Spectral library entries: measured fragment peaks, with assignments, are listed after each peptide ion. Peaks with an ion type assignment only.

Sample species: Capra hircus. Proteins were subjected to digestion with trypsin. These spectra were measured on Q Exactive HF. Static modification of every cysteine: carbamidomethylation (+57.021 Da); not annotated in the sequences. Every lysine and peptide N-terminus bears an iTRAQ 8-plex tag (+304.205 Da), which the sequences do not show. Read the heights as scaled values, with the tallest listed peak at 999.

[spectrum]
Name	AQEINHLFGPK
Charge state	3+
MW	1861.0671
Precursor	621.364
peak_mz      Relative     annotation
110.071      999          Imm-H
860.473      329          b5
633.349      194          b3
376.245      144          b1
451.317      124          y1
746.431      106          b4
305.210      105          tag ion
548.366      92           y2
499.270      88           b6++
605.381      83           y3
504.302      78           b2
752.452      60           y4
251.150      56           internal HL
102.055      43           Imm-E
101.071      42           Imm-Q
223.156      38           internal HL-CO
832.474      30           a5
Reliability: 99%

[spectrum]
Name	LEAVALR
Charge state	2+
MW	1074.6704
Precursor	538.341
peak_mz      Relative     annotation
175.119      999          y1
618.372      471          b3
529.344      420          y5
717.447      287          b4
418.293      272          b1
547.337      261          b2
658.386      254          y6
788.482      224          b5
158.092      220          y1-NH3
271.176      175          y2-NH3
342.215      157          y3-NH3
112.087      123          Imm-R-NH3
640.374      106          y6-H2O
359.239      106          y3
242.149      71           internal AVA
Reliability: 98%

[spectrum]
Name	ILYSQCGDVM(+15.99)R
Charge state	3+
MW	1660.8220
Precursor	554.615
peak_mz      Relative     annotation
136.076      999          Imm-Y
418.294      824          b1
531.377      471          b2
689.304      315          y6-CH4SO
529.274      246          y5-CH4SO
357.225      233          y3-CH4SO
175.119      150          y1
101.071      118          Imm-Q
133.043      117          Imm-C(cam)
904.393      116          y8-CH4SO
390.298      110          a1
593.273      99           y5
333.087      89           internal CGD
694.444      73           b3
503.383      66           a2
421.224      59           y3
216.098      56           internal SQ
817.365      55           y7-CH4SO
753.303      53           y6
472.252      51           y4-CH4SO
258.156      49           y2-CH4SO
666.445      33           a3
763.465      33           b4-H2O
251.104      32           internal YS
322.156      27           y2
158.093      24           y1-NH3
223.108      22           internal YS-CO
Reliability: 99%